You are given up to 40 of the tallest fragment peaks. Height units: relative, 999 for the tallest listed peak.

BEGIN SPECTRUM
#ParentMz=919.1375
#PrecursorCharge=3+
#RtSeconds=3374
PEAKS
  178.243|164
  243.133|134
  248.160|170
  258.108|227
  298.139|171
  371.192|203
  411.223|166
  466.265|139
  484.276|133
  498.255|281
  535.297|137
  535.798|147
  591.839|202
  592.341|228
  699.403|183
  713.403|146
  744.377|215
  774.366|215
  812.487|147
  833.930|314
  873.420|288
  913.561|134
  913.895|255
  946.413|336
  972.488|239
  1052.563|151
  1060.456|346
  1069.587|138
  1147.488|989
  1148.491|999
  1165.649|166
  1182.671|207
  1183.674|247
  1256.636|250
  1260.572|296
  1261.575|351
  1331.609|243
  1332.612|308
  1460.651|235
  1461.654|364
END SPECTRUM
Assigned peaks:
mz,ion
248.160,y2
411.223,y3
498.255,y4
774.366,y6
946.413,y8
1060.456,y9
1147.488,y10
1260.572,y11
1331.609,y12
1460.651,y13
258.108,b2
371.192,b3
484.276,b4
812.487,b7
1069.587,b9
535.297,b9^2
1182.671,b10
591.839,b10^2
466.265,b4-H2O
1052.563,b9-NH3
1165.649,b10-NH3
243.133,internal EI
535.798,b9^2 13C
592.341,b10^2 13C
1148.491,y10 13C
1183.674,b10 13C
1261.575,y11 13C
1332.612,y12 13C
1461.654,y13 13C
Rank 1: QEIIKVTEQLIEAISNGDFESYTK [near certain]
PTMs: none; Elemental formula: C122H195N29O43; From protein: Calcium/calmodulin-dependent protein kinase type II subunit alpha (CAMK2A, Q9UQM7); Organism: Homo sapiens

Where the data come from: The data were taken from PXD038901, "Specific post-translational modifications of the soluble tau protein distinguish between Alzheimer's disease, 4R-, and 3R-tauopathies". Organism(s): Homo sapiens. Sample conditions: material: post mortem brain cortex. Protein cleavage by trypsin. Mass spectrometer: Orbitrap Fusion Lumos. Fragmentation method: HCD.